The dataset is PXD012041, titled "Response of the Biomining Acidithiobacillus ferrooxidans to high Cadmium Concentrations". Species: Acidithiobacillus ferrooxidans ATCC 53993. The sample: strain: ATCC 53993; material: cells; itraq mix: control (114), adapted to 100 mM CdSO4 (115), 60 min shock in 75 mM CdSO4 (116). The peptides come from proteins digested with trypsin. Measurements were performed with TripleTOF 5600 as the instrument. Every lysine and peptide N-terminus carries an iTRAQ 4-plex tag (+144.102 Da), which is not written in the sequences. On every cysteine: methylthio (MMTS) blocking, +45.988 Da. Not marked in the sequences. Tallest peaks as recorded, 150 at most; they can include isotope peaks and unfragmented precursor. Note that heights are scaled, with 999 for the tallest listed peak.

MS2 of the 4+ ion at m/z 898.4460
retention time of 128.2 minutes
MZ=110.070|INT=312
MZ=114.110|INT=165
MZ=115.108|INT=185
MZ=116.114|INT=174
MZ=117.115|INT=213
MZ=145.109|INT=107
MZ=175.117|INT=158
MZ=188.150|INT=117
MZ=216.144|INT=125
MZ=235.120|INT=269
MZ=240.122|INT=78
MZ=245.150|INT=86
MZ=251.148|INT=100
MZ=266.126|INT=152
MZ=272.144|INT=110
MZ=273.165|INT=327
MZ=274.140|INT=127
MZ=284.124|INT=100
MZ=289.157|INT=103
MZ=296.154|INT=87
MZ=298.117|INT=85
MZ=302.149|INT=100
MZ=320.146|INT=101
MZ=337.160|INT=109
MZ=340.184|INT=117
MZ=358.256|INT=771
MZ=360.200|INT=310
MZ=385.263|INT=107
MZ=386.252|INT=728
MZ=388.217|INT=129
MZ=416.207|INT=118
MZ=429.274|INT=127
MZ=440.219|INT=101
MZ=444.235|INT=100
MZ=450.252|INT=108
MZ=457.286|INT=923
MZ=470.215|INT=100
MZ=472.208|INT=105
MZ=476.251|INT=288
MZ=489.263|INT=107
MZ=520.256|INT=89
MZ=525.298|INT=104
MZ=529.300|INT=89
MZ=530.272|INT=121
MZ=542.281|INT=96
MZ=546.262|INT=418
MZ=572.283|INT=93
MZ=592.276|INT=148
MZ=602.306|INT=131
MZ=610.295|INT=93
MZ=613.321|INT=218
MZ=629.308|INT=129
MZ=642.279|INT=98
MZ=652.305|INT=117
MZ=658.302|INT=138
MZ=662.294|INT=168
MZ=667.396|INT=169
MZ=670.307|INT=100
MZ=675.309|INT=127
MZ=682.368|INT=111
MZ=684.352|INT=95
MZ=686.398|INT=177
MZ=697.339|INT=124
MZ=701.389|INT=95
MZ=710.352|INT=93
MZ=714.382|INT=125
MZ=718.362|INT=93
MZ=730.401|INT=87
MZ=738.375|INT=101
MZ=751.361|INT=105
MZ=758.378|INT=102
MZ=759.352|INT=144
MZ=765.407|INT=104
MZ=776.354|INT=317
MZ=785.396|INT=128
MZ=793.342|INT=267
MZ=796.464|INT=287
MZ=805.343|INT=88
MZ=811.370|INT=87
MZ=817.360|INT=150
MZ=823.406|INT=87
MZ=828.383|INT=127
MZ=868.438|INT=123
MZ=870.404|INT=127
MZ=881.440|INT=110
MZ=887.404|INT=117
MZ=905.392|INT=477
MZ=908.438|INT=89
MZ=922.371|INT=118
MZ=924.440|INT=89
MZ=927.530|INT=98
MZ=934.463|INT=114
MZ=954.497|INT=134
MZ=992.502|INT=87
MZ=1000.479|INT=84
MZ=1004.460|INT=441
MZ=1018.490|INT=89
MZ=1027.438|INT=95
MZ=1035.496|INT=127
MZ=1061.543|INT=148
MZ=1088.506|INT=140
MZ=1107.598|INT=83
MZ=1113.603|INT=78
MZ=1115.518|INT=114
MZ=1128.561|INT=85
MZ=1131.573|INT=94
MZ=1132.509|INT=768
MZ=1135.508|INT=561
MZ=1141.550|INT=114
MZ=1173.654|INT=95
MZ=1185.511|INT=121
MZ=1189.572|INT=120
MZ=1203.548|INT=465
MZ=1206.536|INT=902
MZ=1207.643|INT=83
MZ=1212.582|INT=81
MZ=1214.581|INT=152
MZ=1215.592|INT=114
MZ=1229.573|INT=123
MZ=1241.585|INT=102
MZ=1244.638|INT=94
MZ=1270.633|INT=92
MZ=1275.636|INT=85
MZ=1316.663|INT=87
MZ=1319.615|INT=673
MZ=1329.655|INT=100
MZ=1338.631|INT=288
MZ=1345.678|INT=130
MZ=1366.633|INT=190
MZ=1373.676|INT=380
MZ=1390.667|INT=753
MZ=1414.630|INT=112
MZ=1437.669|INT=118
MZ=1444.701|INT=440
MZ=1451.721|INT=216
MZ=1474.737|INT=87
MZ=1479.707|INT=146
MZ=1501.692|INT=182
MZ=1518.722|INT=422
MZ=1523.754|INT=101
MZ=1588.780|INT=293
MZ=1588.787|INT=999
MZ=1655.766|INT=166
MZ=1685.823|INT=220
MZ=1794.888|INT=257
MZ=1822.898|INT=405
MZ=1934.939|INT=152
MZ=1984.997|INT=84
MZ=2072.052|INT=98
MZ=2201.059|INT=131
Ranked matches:
* AGIAPIEMGEGRFDPHLHQAIAMVETEGEANR [0.99]
Modifications: only the fixed ones
Molecular formula: C151[13C]3H244N45[15N]O49S2
Calculated monoisotopic mass: 3589.7528 Da
Mass error: +0.6 ppm
Intensity explained: 48%
Bond coverage: 22 of 31
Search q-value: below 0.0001
From protein: Protein GrpE (grpE, B5ENA4)
Protein's organism: Acidithiobacillus ferrooxidans
Order taken from the database: P5-E7, M8-D14, G28-E29
Assigned peaks: 175.117 y(1)+ | 289.157 y(2)+ | 360.200 y(3)+ | 546.262 y(5)+ | 675.309 y(6)+ | 776.354 y(7)+ | 905.392 y(8)+ | 1004.460 y(9)+ | 1135.508 y(10)+ | 1206.536 y(11)+ | 1319.615 y(12)+ | 1390.667 y(13)+ | 1518.722 y(14)+ | 1655.766 y(15)+ | 828.383 y(15)++ | 216.144 b(1)+ | 273.165 b(2)+ | 386.252 b(3)+ | 457.286 b(4)+ | 796.464 b(7)+ | 1588.787 b(14)+ | 1685.823 b(15)+ | 1822.898 b(16)+ | 2201.059 b(19)+ | 472.208 y(4)-NH3+ | 1501.692 y(14)-NH3+ | 751.361 y(14)-NH3++ | 188.150 a(1)+ | 358.256 a(3)+ | 1794.888 a(16)+ | 251.148 internal-HL | 302.149 internal-AMV | 337.160 internal-HQA | 340.184 internal-PIE | 613.321 internal-PHLHQ | 684.352 internal-PHLHQA | 110.070 imm(H) | 145.109 cleaved tag | 114.110 reporter ion | 115.108 reporter ion | 116.114 reporter ion | 117.115 reporter ion